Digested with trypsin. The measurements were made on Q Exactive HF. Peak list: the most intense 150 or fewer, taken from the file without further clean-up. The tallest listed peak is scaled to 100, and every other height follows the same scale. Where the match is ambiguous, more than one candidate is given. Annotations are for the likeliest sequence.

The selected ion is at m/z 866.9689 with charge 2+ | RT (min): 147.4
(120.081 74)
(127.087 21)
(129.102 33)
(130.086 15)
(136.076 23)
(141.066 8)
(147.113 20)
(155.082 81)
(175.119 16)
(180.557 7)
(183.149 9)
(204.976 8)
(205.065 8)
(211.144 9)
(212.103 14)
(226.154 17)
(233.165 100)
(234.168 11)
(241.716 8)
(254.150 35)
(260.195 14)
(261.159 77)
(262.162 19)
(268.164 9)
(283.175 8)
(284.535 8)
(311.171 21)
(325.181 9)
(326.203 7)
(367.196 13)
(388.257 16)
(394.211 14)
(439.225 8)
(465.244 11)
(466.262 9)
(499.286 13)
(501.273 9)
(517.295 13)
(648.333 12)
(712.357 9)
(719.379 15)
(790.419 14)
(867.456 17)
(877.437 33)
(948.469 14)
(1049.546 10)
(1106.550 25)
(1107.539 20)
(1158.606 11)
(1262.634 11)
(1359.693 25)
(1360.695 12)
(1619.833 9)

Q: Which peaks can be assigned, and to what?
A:
y1 147.11
y2 260.20
y3 388.26
y4 517.30
y5 648.33
y6 719.38
y7 790.42
y8 877.44
y8^2+ 439.23
y9 948.47
y10 1049.55
y11 1106.55
y13 1262.63
y14 1359.69
y16 1619.83
b2 261.16
y1-18 129.10
y1-17 130.09
y4-18 499.29
a2 233.17
int(PG-28) 127.09
int(PG) 155.08
int(LP-28) 183.15
int(LP) 211.14
int(PGV) 254.15
int(LPG) 268.16
int(PGVG) 311.17
imm F 120.08
a2 isotope 234.17
b2 isotope 262.16
y14 isotope 1360.70

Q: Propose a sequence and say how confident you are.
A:
#1 LFLPGVGTASAAMEQLK (99%)

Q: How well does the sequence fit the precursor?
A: The calculated value is m/z 866.9687, and the resulting error is +0.2 ppm.

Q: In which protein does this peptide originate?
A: Imidazole glycerol phosphate synthase subunit HisH (hisH, B4ET00, Proteus mirabilis), residues 42 to 58.

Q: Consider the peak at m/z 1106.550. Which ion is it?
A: Ion y11 is the peak at m/z 1106.550: the last 11 residues (GTASAAMEQLK), charge 1+.